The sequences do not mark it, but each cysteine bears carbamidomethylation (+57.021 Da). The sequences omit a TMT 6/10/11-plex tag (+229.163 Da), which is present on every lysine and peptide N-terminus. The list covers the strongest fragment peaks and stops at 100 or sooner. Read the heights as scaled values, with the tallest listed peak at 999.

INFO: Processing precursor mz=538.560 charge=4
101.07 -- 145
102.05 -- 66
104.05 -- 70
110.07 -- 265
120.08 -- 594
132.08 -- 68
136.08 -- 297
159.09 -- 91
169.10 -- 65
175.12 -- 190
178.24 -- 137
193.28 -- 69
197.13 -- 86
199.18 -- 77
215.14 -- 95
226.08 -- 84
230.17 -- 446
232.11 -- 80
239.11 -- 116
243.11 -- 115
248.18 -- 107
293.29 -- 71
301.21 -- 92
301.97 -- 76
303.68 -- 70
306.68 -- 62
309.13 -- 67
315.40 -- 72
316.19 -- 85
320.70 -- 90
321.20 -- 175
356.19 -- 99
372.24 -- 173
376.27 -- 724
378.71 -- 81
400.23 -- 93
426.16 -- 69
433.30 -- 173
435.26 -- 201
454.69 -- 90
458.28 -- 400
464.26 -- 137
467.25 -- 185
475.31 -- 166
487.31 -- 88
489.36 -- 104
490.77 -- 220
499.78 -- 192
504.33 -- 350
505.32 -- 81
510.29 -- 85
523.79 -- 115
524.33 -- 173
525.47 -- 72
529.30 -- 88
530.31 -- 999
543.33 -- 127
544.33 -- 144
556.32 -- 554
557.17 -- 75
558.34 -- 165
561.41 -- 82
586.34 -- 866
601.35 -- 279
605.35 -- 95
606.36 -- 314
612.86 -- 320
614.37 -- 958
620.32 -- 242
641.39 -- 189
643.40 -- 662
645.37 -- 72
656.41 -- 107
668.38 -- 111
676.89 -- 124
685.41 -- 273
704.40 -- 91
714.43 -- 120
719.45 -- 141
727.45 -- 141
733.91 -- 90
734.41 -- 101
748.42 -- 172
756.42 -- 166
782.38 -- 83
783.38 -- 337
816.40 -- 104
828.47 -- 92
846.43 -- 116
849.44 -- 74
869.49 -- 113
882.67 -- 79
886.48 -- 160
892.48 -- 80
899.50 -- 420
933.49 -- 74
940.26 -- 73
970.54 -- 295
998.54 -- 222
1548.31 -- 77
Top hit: IDQVNQLLELDHQK, 0.99
Modifications: only the fixed ones
Calculated mass: 2150.2101 Da
Explained intensity: 36%
Bonds covered: 12 of 13
Organism: Felis catus
Measured neutral mass: 2150.211 Da
Peak annotations: 376.27: y1, 504.33: y2, 641.39: y3, 321.20: y3(2+), 756.42: y4, 378.71: y4(2+), 435.26: y5(2+), 998.54: y6, 499.78: y6(2+), 556.32: y7(2+), 612.86: y8(2+), 676.89: y9(2+), 733.91: y10(2+), 458.28: b2, 586.34: b3, 685.41: b4, 487.31: y2-NH3, 490.77: y6-H2O(2+), 668.38: b4-NH3, 558.34: a3, 356.19: internal-NQL, 101.07: Imm-Q, 102.05: Imm-E, 110.07: Imm-H, 230.17: whole tag, 734.41: y10(2+) M+1

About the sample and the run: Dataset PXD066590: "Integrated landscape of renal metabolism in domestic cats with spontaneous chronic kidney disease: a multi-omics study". Taxonomy: Felis catus. Experimental condition: material: kidney cortex. Enzymatic digestion was performed using trypsin. Instrument used: Orbitrap Fusion Lumos.